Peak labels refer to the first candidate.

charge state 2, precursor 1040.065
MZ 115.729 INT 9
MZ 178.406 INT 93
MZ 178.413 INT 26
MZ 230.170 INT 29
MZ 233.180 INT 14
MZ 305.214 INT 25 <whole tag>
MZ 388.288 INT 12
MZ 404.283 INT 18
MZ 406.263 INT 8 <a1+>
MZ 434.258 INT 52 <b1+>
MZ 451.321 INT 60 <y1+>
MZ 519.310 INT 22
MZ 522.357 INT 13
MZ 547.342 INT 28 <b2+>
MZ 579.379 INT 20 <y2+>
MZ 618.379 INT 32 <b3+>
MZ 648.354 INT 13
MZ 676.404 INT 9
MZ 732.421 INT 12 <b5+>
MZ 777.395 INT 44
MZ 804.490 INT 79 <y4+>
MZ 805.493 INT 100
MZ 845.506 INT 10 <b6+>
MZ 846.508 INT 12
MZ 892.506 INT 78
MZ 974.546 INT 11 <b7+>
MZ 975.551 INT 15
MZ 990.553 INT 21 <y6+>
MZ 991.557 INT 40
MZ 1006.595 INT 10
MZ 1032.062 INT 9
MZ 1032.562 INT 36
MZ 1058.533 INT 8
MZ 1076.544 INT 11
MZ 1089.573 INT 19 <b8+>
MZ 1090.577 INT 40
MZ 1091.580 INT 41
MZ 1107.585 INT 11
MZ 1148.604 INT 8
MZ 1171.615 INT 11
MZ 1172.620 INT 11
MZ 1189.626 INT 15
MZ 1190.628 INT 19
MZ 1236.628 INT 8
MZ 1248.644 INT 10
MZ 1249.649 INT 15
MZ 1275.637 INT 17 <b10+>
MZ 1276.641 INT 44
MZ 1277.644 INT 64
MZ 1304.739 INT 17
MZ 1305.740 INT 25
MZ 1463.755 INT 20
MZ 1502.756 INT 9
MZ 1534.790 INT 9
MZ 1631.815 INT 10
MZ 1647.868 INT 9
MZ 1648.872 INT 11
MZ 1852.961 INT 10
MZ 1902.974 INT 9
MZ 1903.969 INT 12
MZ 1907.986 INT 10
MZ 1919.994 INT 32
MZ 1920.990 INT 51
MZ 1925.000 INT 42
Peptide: (tmtpro)-ELAGGLEDGEPQQK(tmtpro)
Estimated probability: 0.99
Mods: a TMTpro tag on the N-terminus and a TMTpro tag on K14
Monoisotopic mass: 2078.1141 Da
Explained intensity: 25%
Bond coverage: 10 of 13
From protein: Zinc phosphodiesterase ELAC protein 2 (ELAC2, Q9BQ52)

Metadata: Sample source (organism): Homo sapiens. Experimental condition: strain: HCT116; material: cell lysate; extract: soluble fraction after 48-58 °C heat gradient; multiplexed treatments: water control, O-acetyl-ADP-ribose, ADP-ribose, nicotinamide, NAD, AMP (1 mM each). The peptides come from proteins digested with trypsin. Instrument: Orbitrap Fusion Lumos, HCD.